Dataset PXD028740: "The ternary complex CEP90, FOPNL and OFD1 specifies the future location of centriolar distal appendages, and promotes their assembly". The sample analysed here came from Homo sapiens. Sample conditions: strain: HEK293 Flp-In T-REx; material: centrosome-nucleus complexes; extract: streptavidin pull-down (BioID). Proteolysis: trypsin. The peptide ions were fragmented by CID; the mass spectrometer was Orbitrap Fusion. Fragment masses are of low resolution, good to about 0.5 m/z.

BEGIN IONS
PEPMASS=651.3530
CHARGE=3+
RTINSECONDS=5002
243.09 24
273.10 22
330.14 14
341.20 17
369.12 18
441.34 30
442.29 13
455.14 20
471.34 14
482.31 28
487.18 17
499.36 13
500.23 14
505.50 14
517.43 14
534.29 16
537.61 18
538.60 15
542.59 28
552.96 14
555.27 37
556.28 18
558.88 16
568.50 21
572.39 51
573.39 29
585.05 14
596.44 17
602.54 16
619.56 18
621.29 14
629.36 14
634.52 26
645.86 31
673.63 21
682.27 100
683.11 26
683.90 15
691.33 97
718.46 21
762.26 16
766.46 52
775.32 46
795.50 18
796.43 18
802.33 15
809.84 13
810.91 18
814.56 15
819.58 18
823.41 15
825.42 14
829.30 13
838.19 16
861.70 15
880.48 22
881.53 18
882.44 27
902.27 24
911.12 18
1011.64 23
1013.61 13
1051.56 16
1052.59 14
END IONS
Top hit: QGSLINSLKPSGPTPASGQL - likely
Assignments:
| m/z | ion |
|---|---|
| 572.39 | y6 |
| 673.63 | y7 |
| 1011.64 | y11 |
| 273.10 | b3 |
| 499.36 | b5 |
| 691.33 | b14^2 |
| 775.32 | b16^2 |
| 911.12 | b19^2 |
| 482.31 | b5-NH3 |
| 795.50 | b8-H2O |
| 471.34 | b9^2 or a5 |